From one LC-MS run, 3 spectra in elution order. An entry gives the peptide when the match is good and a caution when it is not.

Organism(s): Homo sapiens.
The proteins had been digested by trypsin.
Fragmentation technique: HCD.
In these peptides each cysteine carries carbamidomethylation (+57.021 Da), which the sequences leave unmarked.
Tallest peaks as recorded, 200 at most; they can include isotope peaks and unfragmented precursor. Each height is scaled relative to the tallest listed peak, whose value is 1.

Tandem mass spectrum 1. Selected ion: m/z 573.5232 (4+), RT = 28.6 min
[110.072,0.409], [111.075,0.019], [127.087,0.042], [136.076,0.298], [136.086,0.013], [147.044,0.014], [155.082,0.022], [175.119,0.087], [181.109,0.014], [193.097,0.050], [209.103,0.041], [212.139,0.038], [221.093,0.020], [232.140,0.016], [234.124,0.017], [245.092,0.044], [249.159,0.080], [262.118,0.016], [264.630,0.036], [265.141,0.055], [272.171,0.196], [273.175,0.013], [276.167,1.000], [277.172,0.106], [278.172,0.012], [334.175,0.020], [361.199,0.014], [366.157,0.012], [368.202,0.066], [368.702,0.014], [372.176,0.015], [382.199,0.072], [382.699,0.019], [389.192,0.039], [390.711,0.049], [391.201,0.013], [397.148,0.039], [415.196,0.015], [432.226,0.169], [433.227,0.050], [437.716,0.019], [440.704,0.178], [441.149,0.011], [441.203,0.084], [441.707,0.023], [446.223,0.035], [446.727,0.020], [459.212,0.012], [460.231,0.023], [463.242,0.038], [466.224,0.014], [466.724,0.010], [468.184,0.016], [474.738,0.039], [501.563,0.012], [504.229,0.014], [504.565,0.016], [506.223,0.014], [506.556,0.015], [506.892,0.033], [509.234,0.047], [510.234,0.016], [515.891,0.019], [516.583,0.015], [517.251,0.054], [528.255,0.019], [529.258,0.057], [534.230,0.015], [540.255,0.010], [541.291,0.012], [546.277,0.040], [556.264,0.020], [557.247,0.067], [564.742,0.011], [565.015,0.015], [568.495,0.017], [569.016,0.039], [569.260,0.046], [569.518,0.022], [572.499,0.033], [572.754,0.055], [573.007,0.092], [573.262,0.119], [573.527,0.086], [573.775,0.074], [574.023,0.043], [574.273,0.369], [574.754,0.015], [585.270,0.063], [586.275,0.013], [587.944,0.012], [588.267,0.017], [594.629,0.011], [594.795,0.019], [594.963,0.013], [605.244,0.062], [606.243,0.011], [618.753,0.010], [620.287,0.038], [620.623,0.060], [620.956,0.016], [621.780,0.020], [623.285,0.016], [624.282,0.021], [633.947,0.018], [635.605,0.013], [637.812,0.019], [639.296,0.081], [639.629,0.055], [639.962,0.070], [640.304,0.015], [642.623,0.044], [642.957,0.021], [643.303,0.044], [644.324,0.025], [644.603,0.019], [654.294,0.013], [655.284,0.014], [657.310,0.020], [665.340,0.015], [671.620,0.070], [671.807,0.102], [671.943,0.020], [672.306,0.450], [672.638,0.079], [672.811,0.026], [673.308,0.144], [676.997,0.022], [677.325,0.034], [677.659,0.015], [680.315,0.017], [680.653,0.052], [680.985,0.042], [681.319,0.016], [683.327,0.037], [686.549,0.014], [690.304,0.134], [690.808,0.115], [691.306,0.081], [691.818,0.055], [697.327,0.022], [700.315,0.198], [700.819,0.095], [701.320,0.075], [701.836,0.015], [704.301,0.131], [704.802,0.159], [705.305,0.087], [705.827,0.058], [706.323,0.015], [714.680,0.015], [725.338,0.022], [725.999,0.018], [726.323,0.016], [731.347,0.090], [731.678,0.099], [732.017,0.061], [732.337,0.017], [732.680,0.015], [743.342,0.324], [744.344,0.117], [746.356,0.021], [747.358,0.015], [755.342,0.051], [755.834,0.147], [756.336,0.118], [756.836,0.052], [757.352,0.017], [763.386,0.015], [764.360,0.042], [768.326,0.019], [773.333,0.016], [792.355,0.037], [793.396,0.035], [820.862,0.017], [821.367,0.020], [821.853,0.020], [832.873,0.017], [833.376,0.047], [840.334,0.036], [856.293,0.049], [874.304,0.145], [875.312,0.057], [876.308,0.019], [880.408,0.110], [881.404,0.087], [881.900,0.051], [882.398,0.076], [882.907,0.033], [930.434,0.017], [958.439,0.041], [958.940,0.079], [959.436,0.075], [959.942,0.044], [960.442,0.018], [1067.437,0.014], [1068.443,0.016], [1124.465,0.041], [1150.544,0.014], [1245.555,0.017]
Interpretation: (+42.01)-GYLGPPHQGPPMHHASGHDTR [highly likely]
Molecular formula: C99H143N33O29S
Calculated mass: 2290.0450 Da
Peaks accounted for:
imm(H): 110.072
imm(H) iso1: 111.075
internal-GP-CO: 127.087
imm(Y): 136.076
internal-GP: 155.082
y1+: 175.119
internal-HA-CO: 181.109
internal-HA: 209.103
b2-H2O+: 245.092
y4++: 264.630
y2+: 276.167
y2+ iso1: 277.172
y2+ iso2: 278.172
internal-YLG: 334.175
internal-PMH: 366.157
y7++: 372.176
internal-GPPH: 389.192
internal-SGHD: 397.148
b4-H2O+: 415.196
b8-H2O++: 437.716
y8++: 440.704
y8++ iso1: 441.203
y8++ iso2: 441.707
internal-PPHQ: 460.231
b9-H2O++: 466.224
b9-H2O++ iso1: 466.724
y9++: 509.234
internal-PPHQG: 517.251
y4+: 528.255
p-H2O++++: 569.016
p-NH3++++: 569.260
y5+: 585.270
y5+ iso1: 586.275
y16+++: 587.944
y17+++: 620.287
y17+++ iso1: 620.623
y17+++ iso2: 620.956
y11++: 623.285
y18+++: 639.296
y18+++ iso1: 639.629
y18+++ iso2: 639.962
y6-H2O+: 654.294
y6-NH3+: 655.284
y12++: 671.807
y6+: 672.306
y6+ iso1: 673.308
y19+++: 676.997
b13-H2O++: 697.327
y13++: 700.315
y13++ iso1: 700.819
y13++ iso2: 701.320
y7-H2O+: 725.338
y7-NH3+: 726.323
y20+++: 731.347
y20+++ iso1: 731.678
y20+++ iso2: 732.017
y7+: 743.342
y7+ iso1: 744.344
b7-H2O+: 746.356
b7-H2O+ iso1: 747.358
y14-H2O++: 755.342
y14-NH3++: 755.834
y14-NH3++ iso1: 756.336
y14-NH3++ iso2: 756.836
p+++: 764.360
y15++: 832.873
y8+: 880.408
y8+ iso1: 881.404
y18++: 958.439
y18++ iso1: 958.940
y18++ iso2: 959.436
y18++ iso3: 959.942
y11+: 1245.555

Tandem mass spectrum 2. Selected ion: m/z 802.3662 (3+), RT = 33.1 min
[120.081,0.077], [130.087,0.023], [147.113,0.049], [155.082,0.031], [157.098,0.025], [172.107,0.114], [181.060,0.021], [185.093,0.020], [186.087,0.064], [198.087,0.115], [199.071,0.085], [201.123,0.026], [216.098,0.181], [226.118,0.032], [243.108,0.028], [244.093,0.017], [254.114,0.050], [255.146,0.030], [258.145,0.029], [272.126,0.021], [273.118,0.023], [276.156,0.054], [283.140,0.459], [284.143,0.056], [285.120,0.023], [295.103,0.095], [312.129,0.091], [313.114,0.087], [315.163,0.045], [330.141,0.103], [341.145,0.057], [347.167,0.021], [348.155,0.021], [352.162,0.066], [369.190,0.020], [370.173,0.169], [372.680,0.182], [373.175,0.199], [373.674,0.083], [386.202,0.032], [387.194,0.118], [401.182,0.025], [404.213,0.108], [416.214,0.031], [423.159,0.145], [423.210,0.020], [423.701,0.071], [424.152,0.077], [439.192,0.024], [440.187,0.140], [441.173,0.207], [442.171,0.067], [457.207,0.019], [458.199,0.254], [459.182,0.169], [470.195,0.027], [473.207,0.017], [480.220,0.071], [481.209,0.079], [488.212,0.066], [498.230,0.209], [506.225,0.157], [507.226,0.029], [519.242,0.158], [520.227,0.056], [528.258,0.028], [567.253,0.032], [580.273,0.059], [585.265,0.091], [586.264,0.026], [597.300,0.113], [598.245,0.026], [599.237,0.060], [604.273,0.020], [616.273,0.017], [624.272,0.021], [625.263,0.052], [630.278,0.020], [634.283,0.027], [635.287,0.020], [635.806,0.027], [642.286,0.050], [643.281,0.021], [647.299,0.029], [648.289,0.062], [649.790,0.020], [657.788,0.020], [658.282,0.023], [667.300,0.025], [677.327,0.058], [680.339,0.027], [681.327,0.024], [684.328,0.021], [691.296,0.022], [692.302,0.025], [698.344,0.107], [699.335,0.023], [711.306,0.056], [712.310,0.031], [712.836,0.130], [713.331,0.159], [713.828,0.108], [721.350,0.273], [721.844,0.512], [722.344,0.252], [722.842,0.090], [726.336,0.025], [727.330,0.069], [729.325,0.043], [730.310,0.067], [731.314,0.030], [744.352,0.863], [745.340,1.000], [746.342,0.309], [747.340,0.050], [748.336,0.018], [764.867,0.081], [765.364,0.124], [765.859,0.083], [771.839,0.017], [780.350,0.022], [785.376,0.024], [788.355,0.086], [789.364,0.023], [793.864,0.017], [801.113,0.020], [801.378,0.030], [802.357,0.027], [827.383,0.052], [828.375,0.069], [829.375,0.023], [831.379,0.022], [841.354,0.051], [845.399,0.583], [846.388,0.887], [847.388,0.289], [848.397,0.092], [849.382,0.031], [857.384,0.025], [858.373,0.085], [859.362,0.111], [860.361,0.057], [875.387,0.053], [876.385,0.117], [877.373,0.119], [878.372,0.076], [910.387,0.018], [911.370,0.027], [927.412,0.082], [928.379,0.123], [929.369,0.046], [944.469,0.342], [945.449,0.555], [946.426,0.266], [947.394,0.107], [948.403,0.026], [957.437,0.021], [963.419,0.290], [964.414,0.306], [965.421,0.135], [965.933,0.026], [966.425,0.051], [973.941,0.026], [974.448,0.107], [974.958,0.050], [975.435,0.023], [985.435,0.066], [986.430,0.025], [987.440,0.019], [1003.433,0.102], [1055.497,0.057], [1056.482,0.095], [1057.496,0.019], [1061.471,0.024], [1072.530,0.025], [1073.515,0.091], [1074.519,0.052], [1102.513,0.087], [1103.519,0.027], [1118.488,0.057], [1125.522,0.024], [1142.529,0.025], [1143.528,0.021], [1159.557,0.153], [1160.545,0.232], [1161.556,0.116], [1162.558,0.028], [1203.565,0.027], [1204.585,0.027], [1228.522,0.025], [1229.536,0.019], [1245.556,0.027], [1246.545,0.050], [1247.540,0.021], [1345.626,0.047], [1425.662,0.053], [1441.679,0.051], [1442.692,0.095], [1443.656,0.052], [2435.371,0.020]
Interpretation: QGGSQPSSFSPGQSQVTPQ(+0.98)DQEK [more likely than not] or QGGSQPSSFSPGQSQ(+0.98)VTPQDQEK [less likely]
The fragments leave the site open.
Peaks accounted for (first sequence):
imm(F): 120.081
y1-NH3+: 130.087
y1+: 147.113
internal-PG: 155.082
internal-PS-CO: 157.098
internal-PS: 185.093
b2+: 186.087
internal-SQ-H2O: 198.087
internal-VT: 201.123
internal-SQ: 216.098
internal-QP: 226.118
b3+: 243.108
internal-DQ: 244.093
internal-PSS-H2O: 254.114
y2-H2O+: 258.145
internal-PSS: 272.126
internal-GSQ: 273.118
y2+: 276.156
internal-PGQ: 283.140
internal-PGQ iso1: 284.143
b4-H2O+: 312.129
b4-NH3+: 313.114
b4+: 330.141
internal-GSQP: 370.173
y6++: 373.175
y6++ iso1: 373.674
y3-H2O+: 386.202
y3-NH3+: 387.194
internal-GQSQ: 401.182
y3+: 404.213
internal-SQVT: 416.214
y7++: 423.701
b5-H2O+: 440.187
b5-NH3+: 441.173
b5+: 458.199
internal-PGQSQ: 498.230
internal-PSSFS: 506.225
internal-PSSFS iso1: 507.226
y4+: 519.242
y9-H2O++: 528.258
internal-PGQSQV: 597.300
internal-PQ(+0.98)DQE: 599.237
b7-H2O+: 624.272
b7-NH3+: 625.263
y5-H2O+: 630.278
y11-H2O++: 635.806
b7+: 642.286
y5+: 648.289
b8-H2O+: 711.306
b8-H2O+ iso1: 712.310
y13-H2O++: 712.836
y13-NH3++: 713.331
y13-NH3++ iso1: 713.828
y13++: 721.844
y13++ iso1: 722.344
y13++ iso2: 722.842
y6-H2O+: 727.330
b8+: 729.325
y6+: 745.340
y6+ iso1: 746.342
y6+ iso2: 747.340
y14++: 765.364
y7-H2O+: 828.375
y7-H2O+ iso1: 829.375
y7+: 846.388
y7+ iso1: 847.388
a9+: 848.397
b9-H2O+: 858.373
b9-NH3+: 859.362
b9-NH3+ iso1: 860.361
b9+: 876.385
y8+: 945.449
b10+: 963.419
b10+ iso1: 964.414
b10+ iso2: 965.421
b10+ iso3: 966.425
y18++: 974.448
y18++ iso1: 974.958
y9-H2O+: 1055.497
y9-NH3+: 1056.482
y9+: 1073.515
y9+ iso1: 1074.519
y10-H2O+: 1142.529
y10-H2O+ iso1: 1143.528
y10+: 1160.545
y10+ iso1: 1161.556
y10+ iso2: 1162.558
b13-NH3+: 1228.522
b13+: 1245.556
y12+: 1345.626
y13-NH3+: 1425.662
y13+: 1442.692

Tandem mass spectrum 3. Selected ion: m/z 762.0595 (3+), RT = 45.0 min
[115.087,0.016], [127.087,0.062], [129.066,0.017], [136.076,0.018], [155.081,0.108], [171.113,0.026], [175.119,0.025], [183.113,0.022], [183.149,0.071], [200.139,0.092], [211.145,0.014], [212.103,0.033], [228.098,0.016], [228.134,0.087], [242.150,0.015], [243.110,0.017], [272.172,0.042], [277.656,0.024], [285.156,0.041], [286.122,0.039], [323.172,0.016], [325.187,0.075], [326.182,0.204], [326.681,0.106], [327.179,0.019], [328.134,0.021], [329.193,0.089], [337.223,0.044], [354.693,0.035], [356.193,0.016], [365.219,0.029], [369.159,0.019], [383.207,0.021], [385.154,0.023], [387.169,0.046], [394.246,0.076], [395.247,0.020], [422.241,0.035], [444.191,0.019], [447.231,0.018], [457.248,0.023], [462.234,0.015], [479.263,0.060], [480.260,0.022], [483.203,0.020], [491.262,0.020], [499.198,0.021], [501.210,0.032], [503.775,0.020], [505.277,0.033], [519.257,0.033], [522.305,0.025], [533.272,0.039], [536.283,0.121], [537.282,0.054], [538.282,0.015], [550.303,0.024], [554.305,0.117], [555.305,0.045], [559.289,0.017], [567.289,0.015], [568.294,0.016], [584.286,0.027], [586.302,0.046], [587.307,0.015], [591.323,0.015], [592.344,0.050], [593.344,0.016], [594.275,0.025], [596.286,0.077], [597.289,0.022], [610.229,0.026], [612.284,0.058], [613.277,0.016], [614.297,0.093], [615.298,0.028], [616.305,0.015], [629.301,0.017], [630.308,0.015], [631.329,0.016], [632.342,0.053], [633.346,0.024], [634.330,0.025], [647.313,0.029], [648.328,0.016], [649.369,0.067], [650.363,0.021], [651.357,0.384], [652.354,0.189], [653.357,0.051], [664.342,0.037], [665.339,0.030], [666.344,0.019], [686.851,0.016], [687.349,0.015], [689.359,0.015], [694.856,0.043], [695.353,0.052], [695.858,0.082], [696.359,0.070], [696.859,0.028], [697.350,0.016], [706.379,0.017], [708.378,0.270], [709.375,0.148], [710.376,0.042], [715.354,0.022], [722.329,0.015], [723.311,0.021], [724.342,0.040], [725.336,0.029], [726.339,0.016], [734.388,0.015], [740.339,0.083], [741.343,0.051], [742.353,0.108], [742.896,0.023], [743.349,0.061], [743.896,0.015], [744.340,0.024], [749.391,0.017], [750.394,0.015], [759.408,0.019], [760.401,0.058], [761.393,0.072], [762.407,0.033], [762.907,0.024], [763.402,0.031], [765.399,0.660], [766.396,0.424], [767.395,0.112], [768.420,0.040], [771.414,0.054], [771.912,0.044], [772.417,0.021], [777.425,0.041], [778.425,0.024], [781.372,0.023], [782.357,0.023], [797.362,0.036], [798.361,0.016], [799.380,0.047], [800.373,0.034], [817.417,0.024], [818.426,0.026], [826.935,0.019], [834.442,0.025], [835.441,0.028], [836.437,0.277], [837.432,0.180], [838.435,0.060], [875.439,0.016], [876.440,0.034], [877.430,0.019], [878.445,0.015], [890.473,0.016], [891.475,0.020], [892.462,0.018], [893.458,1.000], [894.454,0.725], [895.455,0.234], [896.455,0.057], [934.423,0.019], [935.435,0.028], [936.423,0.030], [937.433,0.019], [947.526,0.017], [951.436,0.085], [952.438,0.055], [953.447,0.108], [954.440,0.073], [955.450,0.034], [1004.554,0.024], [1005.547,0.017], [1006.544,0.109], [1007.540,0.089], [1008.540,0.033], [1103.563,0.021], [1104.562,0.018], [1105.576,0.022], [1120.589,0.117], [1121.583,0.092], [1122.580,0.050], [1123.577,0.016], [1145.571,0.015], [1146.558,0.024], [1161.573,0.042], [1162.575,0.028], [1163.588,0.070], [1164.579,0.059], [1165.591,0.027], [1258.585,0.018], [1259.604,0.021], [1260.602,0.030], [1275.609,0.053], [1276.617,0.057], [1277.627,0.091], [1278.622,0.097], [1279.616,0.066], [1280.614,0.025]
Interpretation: GPMTGGIQGPGPINIGAGGPPQGPR isolated at M+1 [highly likely]
Molecular formula: C98H159N31O30S
Calculated mass: 2282.1590 Da
Peaks accounted for:
a2+: 127.087
internal-GA: 129.066
b2+: 155.081
internal-GI: 171.113
y1+: 175.119
internal-PI-CO: 183.149
internal-IN-CO: 200.139
internal-PI: 211.145
internal-GPG: 212.103
internal-IN: 228.134
internal-IQ: 242.150
internal-GAGG: 243.110
y2+: 272.172
y5++: 277.656
internal-NIG: 285.156
b3+: 286.122
internal-PPQ: 323.172
internal-PIN: 325.187
y6++: 326.182
y6++ iso1: 326.681
y3+: 329.193
y7++: 354.693
internal-GGIQ: 356.193
internal-PGPI: 365.219
b4-H2O+: 369.159
y8++: 383.207
b4+: 387.169
b5+: 444.191
y10++: 447.231
y4+: 457.248
internal-PGPIN: 479.263
b6-H2O+: 483.203
b6+: 501.210
y11++: 503.775
y5+: 554.305
y5+ iso1: 555.305
a7+: 586.302
a7+ iso1: 587.307
internal-PGPINI: 592.344
internal-PGPINI iso1: 593.344
b7-H2O+: 596.286
b7-H2O+ iso1: 597.289
b7+: 614.297
b7+ iso1: 615.298
b7+ iso2: 616.305
y6-NH3+: 634.330
y6+: 651.357
y7+: 708.378
y7+ iso1: 709.375
y7+ iso2: 710.376
b8-H2O+: 724.342
b8-NH3+: 725.336
b8-NH3+ iso1: 726.339
y16-NH3++: 734.388
b8+: 742.353
y16++: 742.896
y8+: 765.399
y8+ iso1: 766.396
y8+ iso2: 767.395
y17++: 771.414
y17++ iso1: 771.912
y17++ iso2: 772.417
b9-H2O+: 781.372
b9-NH3+: 782.357
b9+: 799.380
y18-NH3++: 826.935
y18++: 835.441
y9+: 836.437
y10-NH3+: 876.440
y10+: 893.458
y10+ iso1: 894.454
y10+ iso2: 895.455
y10+ iso3: 896.455
b11-H2O+: 935.435
b11-NH3+: 936.423
b11-NH3+ iso1: 937.433
b11+: 953.447
y11+: 1006.544
y11+ iso1: 1007.540
y11+ iso2: 1008.540
y12-NH3+: 1103.563
y12-NH3+ iso1: 1104.562
y12+: 1120.589
y12+ iso1: 1121.583
y12+ iso2: 1122.580
y12+ iso3: 1123.577
b13-H2O+: 1145.571
b13-NH3+: 1146.558
b13+: 1163.588
b14-NH3+: 1260.602
b14+: 1277.627
b14+ iso1: 1278.622
b14+ iso2: 1279.616
b14+ iso3: 1280.614